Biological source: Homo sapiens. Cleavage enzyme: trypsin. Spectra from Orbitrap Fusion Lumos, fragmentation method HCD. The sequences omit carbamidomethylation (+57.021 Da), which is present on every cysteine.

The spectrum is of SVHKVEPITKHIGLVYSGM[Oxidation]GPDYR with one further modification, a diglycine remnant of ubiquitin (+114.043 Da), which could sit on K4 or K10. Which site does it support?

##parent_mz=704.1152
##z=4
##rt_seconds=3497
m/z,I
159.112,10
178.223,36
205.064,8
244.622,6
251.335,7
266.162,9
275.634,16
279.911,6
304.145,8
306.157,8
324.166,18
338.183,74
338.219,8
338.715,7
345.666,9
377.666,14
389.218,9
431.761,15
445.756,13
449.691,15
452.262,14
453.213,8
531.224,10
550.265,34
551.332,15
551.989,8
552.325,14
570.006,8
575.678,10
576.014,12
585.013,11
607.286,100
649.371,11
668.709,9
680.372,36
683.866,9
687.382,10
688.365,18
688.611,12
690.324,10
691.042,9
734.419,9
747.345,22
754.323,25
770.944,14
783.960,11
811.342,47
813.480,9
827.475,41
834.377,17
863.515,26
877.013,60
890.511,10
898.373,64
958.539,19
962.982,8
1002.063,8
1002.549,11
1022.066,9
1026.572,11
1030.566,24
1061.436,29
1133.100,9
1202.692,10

Localized to K10: SVHKVEPITK[GG]HIGLVYSGM[Oxidation]GPDYR. Supporting ion data: b4 at 452.262, b5 at 551.332 and b6 at 680.372. Fit: K10, not K4.

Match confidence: near certain
Matched peaks: 159.11 = a2; 205.06 = GM[Oxidation] internal; 266.16 = HK internal; 275.63 = y4^2; 304.15 = y5^2; 306.16 = b3-H2O; 324.17 = b3; 338.18 = y2; 345.67 = y6-CH4SO^2; 377.67 = y6^2; 389.22 = b7^2; 445.76 = b8^2; 449.69 = y8^2; 452.26 = b4; 453.21 = y3; 531.22 = y9^2; 550.27 = y4; 551.33 = b5; 551.99 = b14^3; 552.33 = b14^3 13C; 585.01 = b15^3; 607.29 = y5; 680.37 = b6; 687.38 = b18^3; 690.32 = y6-CH4SO; 747.35 = y7-CH4SO; 754.32 = y6; 770.94 = b13^2; 811.34 = y7; 827.48 = b14^2; 834.38 = y8-CH4SO; 877.01 = b15^2; 890.51 = b8; 898.37 = y8; 958.54 = b16^2; 1002.06 = b17^2; 1022.07 = b18-NH3^2; 1030.57 = b18^2; 1061.44 = y9